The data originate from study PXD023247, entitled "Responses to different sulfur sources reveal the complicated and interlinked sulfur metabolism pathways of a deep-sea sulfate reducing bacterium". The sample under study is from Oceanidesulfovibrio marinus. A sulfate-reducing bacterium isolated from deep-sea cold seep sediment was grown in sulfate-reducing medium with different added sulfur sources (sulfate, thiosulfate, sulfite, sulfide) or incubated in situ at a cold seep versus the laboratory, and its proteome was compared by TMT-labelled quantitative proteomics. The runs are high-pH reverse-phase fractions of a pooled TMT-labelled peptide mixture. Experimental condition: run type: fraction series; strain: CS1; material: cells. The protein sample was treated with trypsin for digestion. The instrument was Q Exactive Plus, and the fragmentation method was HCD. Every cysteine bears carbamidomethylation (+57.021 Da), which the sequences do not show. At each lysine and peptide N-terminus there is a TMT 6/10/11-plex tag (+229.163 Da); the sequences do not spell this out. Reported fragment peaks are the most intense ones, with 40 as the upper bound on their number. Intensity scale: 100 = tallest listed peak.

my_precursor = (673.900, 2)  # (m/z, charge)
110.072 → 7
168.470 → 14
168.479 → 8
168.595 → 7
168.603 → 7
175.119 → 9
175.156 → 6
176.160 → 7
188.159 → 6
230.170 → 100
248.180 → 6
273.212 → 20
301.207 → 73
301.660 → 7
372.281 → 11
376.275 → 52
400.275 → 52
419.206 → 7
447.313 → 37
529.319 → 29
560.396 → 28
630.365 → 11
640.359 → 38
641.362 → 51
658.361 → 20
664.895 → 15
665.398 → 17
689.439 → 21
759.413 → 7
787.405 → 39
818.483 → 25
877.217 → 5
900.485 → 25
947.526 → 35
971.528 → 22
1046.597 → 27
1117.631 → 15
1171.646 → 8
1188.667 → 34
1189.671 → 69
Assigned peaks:
376.275 → y1 +K
447.313 → y2 +A
560.396 → y3 +L
689.439 → y4 +E
818.483 → y5 +E
947.526 → y6 +E
1046.597 → y7 +V
301.207 → b1 +A
400.275 → b2 +V
529.319 → b3 +E
658.361 → b4 +E
787.405 → b5 +E
900.485 → b6 +L
971.528 → b7 +A
273.212 → a1
372.281 → a2
630.365 → a4
759.413 → a5
664.895 → precursor-H2O²⁺
230.170 → intact tag
665.398 → precursor-H2O²⁺ iso1
Interpretation: AVEEELAK 0.99
From protein: Chaperone protein ClpB (clpB, A0ABX6NDD3) | Position in protein: 63-70 | Residues whose order the peaks leave open: none